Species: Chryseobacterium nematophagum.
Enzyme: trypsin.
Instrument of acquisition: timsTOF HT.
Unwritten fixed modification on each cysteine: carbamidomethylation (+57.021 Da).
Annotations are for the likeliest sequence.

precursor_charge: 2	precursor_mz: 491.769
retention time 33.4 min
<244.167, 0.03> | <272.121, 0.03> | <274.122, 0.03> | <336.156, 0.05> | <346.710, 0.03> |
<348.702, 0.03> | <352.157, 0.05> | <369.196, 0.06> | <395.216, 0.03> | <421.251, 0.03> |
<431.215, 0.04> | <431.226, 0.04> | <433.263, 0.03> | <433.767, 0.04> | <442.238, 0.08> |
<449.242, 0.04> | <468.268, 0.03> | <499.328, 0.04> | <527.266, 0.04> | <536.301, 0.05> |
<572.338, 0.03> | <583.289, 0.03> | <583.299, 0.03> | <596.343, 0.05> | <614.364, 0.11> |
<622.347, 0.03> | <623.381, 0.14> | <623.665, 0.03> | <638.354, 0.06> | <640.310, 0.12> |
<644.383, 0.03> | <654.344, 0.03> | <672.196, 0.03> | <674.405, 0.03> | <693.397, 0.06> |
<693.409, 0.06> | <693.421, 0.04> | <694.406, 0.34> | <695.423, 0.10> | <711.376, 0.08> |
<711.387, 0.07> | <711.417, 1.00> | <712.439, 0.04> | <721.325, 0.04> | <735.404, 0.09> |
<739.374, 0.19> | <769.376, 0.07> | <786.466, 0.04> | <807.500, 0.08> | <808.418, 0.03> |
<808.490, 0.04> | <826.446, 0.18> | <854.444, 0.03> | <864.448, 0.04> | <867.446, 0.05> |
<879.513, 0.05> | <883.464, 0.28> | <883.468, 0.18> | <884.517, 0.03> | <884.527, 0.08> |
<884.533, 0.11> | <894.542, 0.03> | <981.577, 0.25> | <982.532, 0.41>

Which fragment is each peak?
244.167 [y2], 272.121 [b3], 442.238 [y8²⁺], 614.364 [y5], 640.310 [b6], 693.409 [y6-H2O], 711.376 [a7], 711.417 [y6], 739.374 [b7], 826.446 [y7], 883.464 [y8], 982.532 [parent]

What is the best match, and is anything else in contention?
VGDPDRVPK
Match probability: 99%